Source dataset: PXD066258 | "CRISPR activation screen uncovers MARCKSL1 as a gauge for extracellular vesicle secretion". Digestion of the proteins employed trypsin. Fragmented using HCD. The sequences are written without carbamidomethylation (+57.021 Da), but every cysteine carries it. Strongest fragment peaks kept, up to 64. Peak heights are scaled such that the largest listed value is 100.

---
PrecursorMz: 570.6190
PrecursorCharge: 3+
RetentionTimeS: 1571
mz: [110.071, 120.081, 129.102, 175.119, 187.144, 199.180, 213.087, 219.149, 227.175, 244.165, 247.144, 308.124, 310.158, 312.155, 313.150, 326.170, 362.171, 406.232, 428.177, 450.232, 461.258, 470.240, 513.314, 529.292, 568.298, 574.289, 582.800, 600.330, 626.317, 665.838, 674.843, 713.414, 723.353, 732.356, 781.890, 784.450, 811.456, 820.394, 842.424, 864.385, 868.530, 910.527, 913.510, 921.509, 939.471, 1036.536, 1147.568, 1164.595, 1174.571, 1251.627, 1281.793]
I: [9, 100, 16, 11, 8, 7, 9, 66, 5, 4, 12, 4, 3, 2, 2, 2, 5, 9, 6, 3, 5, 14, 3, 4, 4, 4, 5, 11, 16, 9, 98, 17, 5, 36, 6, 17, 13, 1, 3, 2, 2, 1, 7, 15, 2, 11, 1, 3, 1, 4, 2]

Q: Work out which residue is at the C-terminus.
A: The residue is arginine (R).

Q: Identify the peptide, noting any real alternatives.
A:
  FVDPSQDHALAK[Biotin]R, probability 90%

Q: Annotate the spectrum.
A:
120.081: imm(F)
674.843: y10^2
219.149: a2
732.356: y11^2
784.450: y5
713.414: y4
626.317: y9^2
921.509: y6
247.144: b2
175.119: y1
1036.536: y7
600.330: y3
213.087: int(DP)
110.071: imm(H)
665.838: y10-H2O^2
428.177: int(DPSQ)
781.890: y12^2
723.353: y11-H2O^2
461.258: y6^2
362.171: b3
582.800: y8^2
574.289: y8-NH3^2
529.292: y2
1251.627: y9
1164.595: y8
450.232: y10^3
312.155: int(VDP)
313.150: int(PSQ)
1147.568: y8-NH3